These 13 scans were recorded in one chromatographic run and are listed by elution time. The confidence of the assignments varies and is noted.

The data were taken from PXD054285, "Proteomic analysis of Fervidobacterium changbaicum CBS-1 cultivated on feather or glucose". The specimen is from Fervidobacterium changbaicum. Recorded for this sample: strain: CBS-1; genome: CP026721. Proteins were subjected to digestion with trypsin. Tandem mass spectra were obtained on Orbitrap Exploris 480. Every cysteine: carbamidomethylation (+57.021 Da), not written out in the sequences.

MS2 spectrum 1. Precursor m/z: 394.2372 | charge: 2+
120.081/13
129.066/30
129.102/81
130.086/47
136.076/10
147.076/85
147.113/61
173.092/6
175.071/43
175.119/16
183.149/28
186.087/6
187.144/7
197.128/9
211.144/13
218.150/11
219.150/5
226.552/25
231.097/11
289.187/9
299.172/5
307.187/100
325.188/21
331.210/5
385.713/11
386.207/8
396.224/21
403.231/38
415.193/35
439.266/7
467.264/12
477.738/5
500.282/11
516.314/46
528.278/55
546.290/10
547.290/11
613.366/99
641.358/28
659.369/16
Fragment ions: none made
Candidate: no confident match

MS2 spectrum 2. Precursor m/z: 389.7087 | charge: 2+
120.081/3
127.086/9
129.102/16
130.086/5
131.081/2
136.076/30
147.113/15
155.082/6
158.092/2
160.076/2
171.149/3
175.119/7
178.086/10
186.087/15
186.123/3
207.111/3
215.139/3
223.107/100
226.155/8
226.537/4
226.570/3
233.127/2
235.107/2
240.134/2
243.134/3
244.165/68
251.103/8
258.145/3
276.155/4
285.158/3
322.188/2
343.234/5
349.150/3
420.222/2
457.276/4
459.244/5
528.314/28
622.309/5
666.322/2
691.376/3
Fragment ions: none made
Candidate: no peptide assigned

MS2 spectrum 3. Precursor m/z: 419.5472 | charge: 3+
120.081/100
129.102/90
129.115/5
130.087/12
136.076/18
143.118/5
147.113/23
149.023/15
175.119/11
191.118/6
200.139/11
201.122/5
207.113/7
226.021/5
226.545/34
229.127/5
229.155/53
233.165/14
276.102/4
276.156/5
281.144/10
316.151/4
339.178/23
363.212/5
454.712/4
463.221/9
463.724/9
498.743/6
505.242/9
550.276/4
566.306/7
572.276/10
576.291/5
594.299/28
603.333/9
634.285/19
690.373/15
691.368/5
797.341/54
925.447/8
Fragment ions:
175.119 → y1
505.242 → y4
634.285 → y5
797.341 → y6
925.447 → y7
463.221 → y7^2
498.743 → y8^2
572.276 → y9^2
454.712 → y7-NH3^2
233.165 → a2
120.081 → imm F
129.115 → imm R
136.076 → imm Y
463.724 → y7^2 iso1
Candidate: LFAKYEENSR
Conf.: 0.99
Mods: none
Molecular formula: C56H85N15O18
Explained intensity: 41%
Bond coverage: 7 of 9
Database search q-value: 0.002
Taxon: Fervidobacterium changbaicum

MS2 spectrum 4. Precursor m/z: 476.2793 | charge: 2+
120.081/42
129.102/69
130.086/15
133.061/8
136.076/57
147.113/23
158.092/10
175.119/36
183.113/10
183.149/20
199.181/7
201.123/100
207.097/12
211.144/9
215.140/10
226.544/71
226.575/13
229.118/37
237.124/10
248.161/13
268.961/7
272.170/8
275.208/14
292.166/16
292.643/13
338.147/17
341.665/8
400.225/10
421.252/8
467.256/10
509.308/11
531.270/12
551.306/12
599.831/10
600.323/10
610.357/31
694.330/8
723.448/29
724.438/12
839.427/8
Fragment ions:
147.113 → y1
275.208 → y2
509.308 → y4
610.357 → y5
723.448 → y6
229.118 → b2
129.102 → y1-H2O
130.086 → y1-NH3
201.123 → a2
136.076 → imm Y
Candidate: DLLTAYKK
Conf.: 0.90
Mods: none
Molecular formula: C44H74N10O13
Explained intensity: 47%
Bond coverage: 5 of 7
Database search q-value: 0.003
Taxon: Fervidobacterium changbaicum

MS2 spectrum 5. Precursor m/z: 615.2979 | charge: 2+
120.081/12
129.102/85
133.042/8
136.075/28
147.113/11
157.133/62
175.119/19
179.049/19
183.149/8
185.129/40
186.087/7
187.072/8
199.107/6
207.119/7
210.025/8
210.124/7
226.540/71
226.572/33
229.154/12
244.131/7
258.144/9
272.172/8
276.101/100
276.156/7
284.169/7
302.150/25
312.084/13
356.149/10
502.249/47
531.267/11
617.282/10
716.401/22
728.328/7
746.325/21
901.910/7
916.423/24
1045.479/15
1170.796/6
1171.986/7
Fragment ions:
147.113 → y1
276.156 → y2
502.249 → y4
617.282 → y5
746.325 → y6
916.423 → y8
1045.479 → y9
185.129 → b2
129.102 → y1-H2O
258.144 → y2-H2O
157.133 → a2
356.149 → internal PEE
Candidate: ALEGIEDPEEK
Conf.: 0.99
Mods: none
Molecular formula: C52H84N12O22
Explained intensity: 42%
Bond coverage: 7 of 10
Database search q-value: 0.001
Taxon: Fervidobacterium changbaicum

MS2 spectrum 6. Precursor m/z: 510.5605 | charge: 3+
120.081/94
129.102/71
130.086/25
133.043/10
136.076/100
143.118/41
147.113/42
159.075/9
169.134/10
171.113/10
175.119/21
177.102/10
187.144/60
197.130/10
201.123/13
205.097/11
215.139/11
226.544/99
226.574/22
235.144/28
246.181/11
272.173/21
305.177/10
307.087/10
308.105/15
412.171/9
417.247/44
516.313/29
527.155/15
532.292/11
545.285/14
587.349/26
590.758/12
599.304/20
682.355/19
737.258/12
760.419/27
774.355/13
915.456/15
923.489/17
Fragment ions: none made
Candidate: no confident match

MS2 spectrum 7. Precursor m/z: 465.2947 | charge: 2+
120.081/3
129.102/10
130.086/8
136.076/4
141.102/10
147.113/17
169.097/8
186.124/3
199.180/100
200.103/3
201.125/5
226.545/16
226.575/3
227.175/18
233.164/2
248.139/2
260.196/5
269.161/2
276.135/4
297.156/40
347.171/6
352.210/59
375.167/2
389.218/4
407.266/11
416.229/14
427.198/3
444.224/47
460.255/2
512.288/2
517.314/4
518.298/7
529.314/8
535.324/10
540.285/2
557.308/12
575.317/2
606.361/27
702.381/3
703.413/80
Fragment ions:
147.113 → y1
260.196 → y2
407.266 → y3
535.324 → y4
606.361 → y5
703.413 → y6
352.210 → y6^2
227.175 → b2
129.102 → y1-H2O
130.086 → y1-NH3
517.314 → y4-H2O
518.298 → y4-NH3
199.180 → a2
141.102 → internal PA-CO
169.097 → internal PA
200.103 → internal AQ
248.139 → internal QF-CO
276.135 → internal QF
297.156 → internal PAQ
347.171 → internal AQF
389.218 → internal QFI
444.224 → internal PAQF
460.255 → internal AQFI
557.308 → internal PAQFI
120.081 → imm F
Candidate: IIPAQFIK
Conf.: 0.98
Mods: none
Molecular formula: C46H76N10O10
Explained intensity: 88%
Bond coverage: 6 of 7
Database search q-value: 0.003
Taxon: Fervidobacterium changbaicum

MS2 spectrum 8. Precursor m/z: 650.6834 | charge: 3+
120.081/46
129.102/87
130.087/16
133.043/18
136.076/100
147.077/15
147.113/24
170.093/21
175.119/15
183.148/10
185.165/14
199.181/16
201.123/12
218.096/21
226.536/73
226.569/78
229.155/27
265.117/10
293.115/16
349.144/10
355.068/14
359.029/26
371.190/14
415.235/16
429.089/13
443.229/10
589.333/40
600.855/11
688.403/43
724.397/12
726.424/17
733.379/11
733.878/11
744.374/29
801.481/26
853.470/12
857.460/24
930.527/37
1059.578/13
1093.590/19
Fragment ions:
147.113 → y1
589.333 → y5
688.403 → y6
801.481 → y7
930.527 → y8
1093.590 → y9
744.374 → b6
857.460 → b7
129.102 → y1-H2O
130.087 → y1-NH3
218.096 → a2
371.190 → internal LQE
443.229 → internal GKQE
136.076 → imm Y
Candidate: NMKLQEIYELVGKQEK
Conf.: 0.90
Mods: none
Molecular formula: C86H144N22O27S
Explained intensity: 48%
Bond coverage: 7 of 15
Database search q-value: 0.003
Taxon: Fervidobacterium changbaicum

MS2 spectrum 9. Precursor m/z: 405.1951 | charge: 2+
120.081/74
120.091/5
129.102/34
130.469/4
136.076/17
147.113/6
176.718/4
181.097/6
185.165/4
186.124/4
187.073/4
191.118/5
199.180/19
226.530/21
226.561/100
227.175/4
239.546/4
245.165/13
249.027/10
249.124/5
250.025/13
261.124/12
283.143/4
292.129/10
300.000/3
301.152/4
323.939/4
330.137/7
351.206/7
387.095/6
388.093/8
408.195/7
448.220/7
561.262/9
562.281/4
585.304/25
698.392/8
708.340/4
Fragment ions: none made
Candidate: not identified

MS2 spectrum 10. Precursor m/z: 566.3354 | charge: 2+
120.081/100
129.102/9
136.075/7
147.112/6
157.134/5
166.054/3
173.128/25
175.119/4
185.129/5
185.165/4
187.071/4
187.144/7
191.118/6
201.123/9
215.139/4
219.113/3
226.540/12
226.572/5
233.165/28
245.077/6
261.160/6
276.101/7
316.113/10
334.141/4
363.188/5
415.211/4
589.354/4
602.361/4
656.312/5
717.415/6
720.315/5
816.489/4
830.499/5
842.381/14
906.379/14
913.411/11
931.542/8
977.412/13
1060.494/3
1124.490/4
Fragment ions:
147.112 → y1
363.188 → y3
589.354 → y5
717.415 → y6
830.499 → y7
931.542 → y8
201.123 → b2
129.102 → y1-H2O
173.128 → a2
Candidate: SLTLQIISEK
Conf.: 0.95
Mods: none
Molecular formula: C50H90N12O17
Explained intensity: 20%
Bond coverage: 6 of 9
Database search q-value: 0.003
Taxon: Fervidobacterium changbaicum
Likely also present: FLEDAFAGESM(ox)AHMK [z=3] - b2 261.160, y3 415.211, y6 720.315, y8 906.379, y9 977.412, y10 1124.490

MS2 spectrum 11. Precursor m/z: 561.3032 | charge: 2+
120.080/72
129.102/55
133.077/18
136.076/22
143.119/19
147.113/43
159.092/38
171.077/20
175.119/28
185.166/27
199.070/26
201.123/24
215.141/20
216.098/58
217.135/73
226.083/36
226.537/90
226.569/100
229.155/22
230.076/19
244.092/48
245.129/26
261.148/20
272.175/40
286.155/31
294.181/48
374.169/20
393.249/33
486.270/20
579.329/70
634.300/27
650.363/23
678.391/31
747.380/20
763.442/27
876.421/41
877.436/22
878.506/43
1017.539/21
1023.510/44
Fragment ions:
147.113 → y1
294.181 → y2
393.249 → y3
579.329 → y4
678.391 → y5
878.506 → y7
244.092 → b2
129.102 → y1-H2O
226.083 → b2-H2O
216.098 → a2
486.270 → internal SLVW
120.080 → imm F
159.092 → imm W
Candidate: NESLVWVFK
Conf.: 0.95
Mods: none
Molecular formula: C54H80N12O14
Explained intensity: 41%
Bond coverage: 6 of 8
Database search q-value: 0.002
Taxon: Fervidobacterium changbaicum

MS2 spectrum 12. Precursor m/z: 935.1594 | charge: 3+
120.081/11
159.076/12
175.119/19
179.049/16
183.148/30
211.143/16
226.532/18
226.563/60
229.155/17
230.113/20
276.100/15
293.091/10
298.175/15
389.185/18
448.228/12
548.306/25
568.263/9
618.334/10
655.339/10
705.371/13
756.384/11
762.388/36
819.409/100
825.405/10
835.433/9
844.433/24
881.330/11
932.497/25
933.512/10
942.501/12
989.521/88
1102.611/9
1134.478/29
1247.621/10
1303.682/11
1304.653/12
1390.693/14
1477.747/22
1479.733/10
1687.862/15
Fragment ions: none made
Candidate: unassigned

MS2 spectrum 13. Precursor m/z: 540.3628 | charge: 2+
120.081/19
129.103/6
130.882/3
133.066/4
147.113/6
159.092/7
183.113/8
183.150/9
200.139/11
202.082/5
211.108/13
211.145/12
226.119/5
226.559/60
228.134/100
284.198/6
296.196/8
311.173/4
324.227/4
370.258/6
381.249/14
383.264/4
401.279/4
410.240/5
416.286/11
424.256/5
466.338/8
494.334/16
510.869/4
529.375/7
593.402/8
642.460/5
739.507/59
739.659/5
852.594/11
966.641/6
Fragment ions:
147.113 → y1
416.286 → y4
529.375 → y5
642.460 → y6
739.507 → y7
370.258 → y7^2
852.594 → y8
966.641 → y9
228.134 → b2
129.103 → y1-H2O
211.108 → b2-NH3
200.139 → a2
183.150 → internal IP-CO
211.145 → internal IP
284.198 → internal IIG
324.227 → internal IPI
381.249 → internal PIIG
383.264 → internal IGLV
494.334 → internal PIIGL
593.402 → internal PIIGLV
Candidate: INIPIIGLVK
Conf.: 0.99
Mods: none
Molecular formula: C52H94N12O12
Explained intensity: 67%
Bond coverage: 7 of 9
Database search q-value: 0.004
Taxon: Fervidobacterium changbaicum